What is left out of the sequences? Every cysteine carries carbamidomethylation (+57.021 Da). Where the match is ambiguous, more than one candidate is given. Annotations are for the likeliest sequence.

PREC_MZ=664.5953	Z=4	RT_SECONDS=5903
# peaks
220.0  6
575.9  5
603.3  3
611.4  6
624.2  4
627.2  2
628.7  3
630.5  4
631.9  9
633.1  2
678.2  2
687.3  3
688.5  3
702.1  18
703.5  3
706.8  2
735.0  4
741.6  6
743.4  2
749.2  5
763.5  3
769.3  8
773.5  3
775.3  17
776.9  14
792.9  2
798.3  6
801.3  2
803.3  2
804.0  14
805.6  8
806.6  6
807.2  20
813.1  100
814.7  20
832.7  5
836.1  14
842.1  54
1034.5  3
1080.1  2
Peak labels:
m/z 813.1: b21+++
m/z 842.1: b22+++
m/z 814.7: b14++
m/z 702.1: b12++
m/z 775.3: b20+++
m/z 220.0: y2
m/z 1034.5: b9
m/z 627.2: y11++
Sequences that fit:
1) DYAWAKELGLVRKPSSFICTISN (very high, 99%)
Formula: C120H187N31O35S
Monoisotopic mass: 2654.3527 Da
Precursor error: -0.2 ppm
Intensity explained: 55%
Bond coverage: 6 of 22
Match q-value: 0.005
From protein: Probable ATP-citrate synthase subunit 1 (SPBC1703.07, Q9P7W3)
Position in protein: 344-366
Measured neutral mass: 2654.352 Da
Order not fixed by the main ion series: D1-G9, L10-R12, K13-P14, S15-T20

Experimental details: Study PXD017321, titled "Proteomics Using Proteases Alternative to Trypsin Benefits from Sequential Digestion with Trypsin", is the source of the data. Sample: Schizosaccharomyces pombe OY26. Conditions of this sample: strain: oy26; material: whole cell lysate; extract: in-gel digest with AspN. Protein cleavage by Asp-N. Measured on LTQ Orbitrap Elite (CID). Fragments were measured at unit resolution, so match them within 0.5 m/z.